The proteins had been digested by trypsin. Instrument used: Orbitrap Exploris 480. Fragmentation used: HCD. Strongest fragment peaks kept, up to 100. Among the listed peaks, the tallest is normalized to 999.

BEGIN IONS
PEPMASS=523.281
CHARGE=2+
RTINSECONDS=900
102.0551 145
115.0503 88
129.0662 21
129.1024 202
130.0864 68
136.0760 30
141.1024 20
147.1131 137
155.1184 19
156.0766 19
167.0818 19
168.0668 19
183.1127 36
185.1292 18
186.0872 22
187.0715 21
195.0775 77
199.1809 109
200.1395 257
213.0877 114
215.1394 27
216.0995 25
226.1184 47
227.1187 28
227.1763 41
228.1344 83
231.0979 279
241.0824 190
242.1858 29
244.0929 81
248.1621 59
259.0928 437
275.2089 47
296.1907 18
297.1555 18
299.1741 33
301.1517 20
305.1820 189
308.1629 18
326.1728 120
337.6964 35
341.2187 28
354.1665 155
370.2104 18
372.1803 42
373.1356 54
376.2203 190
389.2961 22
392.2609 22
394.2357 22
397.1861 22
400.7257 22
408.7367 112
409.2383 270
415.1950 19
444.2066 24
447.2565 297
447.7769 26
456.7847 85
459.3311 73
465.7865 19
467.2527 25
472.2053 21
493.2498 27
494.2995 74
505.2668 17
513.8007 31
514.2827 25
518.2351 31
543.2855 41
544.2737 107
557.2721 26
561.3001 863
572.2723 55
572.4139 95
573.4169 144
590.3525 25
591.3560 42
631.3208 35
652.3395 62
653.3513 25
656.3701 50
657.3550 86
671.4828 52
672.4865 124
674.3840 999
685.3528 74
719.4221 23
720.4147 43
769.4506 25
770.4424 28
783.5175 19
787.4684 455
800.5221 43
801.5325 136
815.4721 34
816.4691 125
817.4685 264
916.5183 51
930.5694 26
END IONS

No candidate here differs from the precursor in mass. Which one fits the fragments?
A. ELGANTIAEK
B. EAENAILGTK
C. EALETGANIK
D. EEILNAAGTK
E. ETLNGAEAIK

Choice D (EEILNAAGTK).

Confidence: confident
Marked peaks: 102.0551 -> a(1); 129.0662 -> int. AG; 129.1024 -> y(1)-H2O; 130.0864 -> y(1)-NH3; 147.1131 -> y(1); 186.0872 -> int. NA; 199.1809 -> int. IL-CO; 200.1395 -> int. LN-CO; 227.1763 -> int. IL; 228.1344 -> int. LN; 231.0979 -> a(2); 241.0824 -> b(2)-H2O; 248.1621 -> y(2); 259.0928 -> b(2); 299.1741 -> int. LNA; 301.1517 -> int. AAGT; 305.1820 -> y(3); 337.6964 -> y(7)(2+); 341.2187 -> int. ILN; 354.1665 -> b(3)-H2O; 370.2104 -> int. LNAA; 372.1803 -> b(3); 376.2203 -> y(4); 394.2357 -> y(8)(2+); 447.2565 -> y(5); 467.2527 -> b(4)-H2O; 543.2855 -> y(6)-H2O; 544.2737 -> y(6)-NH3; 561.3001 -> y(6); 656.3701 -> y(7)-H2O; 657.3550 -> y(7)-NH3; 674.3840 -> y(7); 769.4506 -> y(8)-H2O; 770.4424 -> y(8)-NH3; 787.4684 -> y(8); 916.5183 -> y(9)